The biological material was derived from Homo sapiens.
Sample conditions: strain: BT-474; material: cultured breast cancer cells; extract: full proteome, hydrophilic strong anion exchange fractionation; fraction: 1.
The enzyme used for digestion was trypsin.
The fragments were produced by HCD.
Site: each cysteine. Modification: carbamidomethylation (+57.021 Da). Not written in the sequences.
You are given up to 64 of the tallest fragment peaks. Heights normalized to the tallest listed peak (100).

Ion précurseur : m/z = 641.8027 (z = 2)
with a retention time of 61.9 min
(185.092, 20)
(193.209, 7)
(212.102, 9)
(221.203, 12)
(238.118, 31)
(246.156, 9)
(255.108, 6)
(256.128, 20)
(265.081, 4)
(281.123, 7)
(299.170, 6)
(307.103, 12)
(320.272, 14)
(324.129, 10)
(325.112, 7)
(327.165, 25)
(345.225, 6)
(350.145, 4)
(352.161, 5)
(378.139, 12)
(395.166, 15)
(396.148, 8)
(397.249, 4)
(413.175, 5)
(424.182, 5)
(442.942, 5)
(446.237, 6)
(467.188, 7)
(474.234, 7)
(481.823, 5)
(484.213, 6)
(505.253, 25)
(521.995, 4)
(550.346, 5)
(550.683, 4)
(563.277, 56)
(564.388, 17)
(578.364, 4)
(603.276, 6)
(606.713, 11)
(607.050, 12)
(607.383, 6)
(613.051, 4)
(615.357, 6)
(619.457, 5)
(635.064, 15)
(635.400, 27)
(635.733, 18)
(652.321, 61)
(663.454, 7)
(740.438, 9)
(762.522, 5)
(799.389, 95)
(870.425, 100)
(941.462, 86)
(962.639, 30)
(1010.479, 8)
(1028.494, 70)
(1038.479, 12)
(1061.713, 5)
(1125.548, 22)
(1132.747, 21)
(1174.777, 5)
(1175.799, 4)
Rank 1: (carb)-NPSAAFFCVAR 99%
Calculated mass: 1281.5924 Da
Error: -1.2 ppm
Share of listed intensity explained: 66%
Bonds covered: 9 of 10
Taxon: Homo sapiens
Annotated peaks:
246.156	y2
345.225	y3
505.253	y4
652.321	y5
799.389	y6
870.425	y7
941.462	y8
1028.494	y9
1125.548	y10
563.277	y10²⁺
255.108	b2
413.175	b4
484.213	b5
1010.479	y9-H2O
324.129	b3-H2O
325.112	b3-NH3
395.166	b4-H2O
396.148	b4-NH3
467.188	b5-NH3
185.092	int. PS
238.118	int. PSA-H2O
256.128	int. PSA
327.165	int. PSAA
474.234	int. PSAAF